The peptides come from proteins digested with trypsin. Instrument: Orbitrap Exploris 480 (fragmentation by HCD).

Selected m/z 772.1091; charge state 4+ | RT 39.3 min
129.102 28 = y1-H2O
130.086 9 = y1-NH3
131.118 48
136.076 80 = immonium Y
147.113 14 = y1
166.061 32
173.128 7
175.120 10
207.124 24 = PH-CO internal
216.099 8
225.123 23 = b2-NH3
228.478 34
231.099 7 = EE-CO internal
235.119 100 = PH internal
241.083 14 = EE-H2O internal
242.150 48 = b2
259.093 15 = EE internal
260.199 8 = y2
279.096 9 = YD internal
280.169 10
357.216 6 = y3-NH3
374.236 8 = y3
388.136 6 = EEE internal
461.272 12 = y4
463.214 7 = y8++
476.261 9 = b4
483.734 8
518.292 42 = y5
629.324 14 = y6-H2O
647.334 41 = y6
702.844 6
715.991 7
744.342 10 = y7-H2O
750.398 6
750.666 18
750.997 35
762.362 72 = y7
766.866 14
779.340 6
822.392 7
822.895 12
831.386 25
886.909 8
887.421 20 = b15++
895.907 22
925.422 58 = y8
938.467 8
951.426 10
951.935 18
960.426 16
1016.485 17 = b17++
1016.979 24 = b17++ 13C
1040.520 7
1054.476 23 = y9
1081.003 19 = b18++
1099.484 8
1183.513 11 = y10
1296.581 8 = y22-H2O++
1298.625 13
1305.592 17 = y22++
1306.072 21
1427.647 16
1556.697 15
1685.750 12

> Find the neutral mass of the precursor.
Take the m/z, subtract 1.00728, multiply what remains by 4, and you get 3084.407 Da.

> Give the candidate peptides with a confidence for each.
LQPHPGLEKKEEEEEEEEYDEGSNLK
Confidence: very strong

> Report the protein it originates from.
Malectin (MLEC, Q14165), residues 221 to 246.